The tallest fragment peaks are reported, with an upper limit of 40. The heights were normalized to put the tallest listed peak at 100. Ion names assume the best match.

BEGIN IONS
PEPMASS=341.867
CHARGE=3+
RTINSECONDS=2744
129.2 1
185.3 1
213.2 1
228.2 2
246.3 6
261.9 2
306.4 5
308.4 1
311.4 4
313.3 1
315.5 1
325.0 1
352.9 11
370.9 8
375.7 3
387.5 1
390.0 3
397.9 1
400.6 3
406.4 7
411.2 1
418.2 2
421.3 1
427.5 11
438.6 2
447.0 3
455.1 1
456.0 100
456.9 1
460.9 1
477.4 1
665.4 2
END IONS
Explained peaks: [(390.0, "y7-H2O++"), (456.0, "y4 or y8++")]
Possible sequences:
1. LLLDIGHDK: 55%
Precursor neutral mass: 1022.579 Da

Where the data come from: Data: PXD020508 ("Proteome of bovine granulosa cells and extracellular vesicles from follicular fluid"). Species of origin: Bos taurus. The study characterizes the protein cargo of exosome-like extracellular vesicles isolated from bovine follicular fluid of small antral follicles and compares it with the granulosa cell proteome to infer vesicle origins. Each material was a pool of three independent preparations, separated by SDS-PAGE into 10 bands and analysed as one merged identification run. Sample conditions: material: follicular fluid extracellular vesicles; setting: small antral follicles 3-6 mm; extract: SDS-PAGE 10 bands, in-gel trypsin digest. Proteolysis: trypsin. Note that the instrument was LTQ Orbitrap Velos. Fragment masses are of low resolution, good to about 0.5 m/z.